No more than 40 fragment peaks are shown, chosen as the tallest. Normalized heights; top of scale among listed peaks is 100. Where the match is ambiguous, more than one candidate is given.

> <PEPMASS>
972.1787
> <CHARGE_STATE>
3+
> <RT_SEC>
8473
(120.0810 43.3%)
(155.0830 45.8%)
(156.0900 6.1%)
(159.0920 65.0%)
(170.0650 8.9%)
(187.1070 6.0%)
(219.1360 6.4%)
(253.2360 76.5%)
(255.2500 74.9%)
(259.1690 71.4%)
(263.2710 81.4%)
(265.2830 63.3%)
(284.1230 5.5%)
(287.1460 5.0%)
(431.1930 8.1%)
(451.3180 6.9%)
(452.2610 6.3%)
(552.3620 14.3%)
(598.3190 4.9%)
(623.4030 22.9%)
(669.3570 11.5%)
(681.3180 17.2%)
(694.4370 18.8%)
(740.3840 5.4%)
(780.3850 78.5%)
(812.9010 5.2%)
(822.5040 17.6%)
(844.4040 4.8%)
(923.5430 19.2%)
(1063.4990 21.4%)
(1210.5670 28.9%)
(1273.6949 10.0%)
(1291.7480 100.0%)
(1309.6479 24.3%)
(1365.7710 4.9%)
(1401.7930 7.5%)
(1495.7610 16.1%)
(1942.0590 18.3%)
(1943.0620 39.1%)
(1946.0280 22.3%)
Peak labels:
- y10, 1291.7480
- b4, 780.3850
- W immonium, 159.0920
- F immonium, 120.0810
- b8, 1210.5670
- b9, 1309.6479
- y3, 623.4030
- b7, 1063.4990
- y6, 923.5430
- y4, 694.4370
- y5, 822.5040
- b3, 681.3180
- y2, 552.3620
- int(PGEF), 431.1930
- y11-H2O, 1401.7930
- y1, 451.3180
- int(PGE), 284.1230
- int(PGTLTQ), 598.3190
What it could be: {"[TMTpro]-C[Carbamidomethyl]TDVPGEFVWQPGTLTQAATK[TMTpro]": "99%"}
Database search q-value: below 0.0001

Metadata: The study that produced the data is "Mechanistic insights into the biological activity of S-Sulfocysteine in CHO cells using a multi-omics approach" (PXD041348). Source species: Cricetulus griseus. Experimental condition: run type: fraction series; strain: CHO-K1 GS; material: cells; extract: tryptic peptides, high pH reversed-phase fraction; fraction: fraction 3. Proteins were subjected to digestion with trypsin. Spectrometer: timsTOF Pro.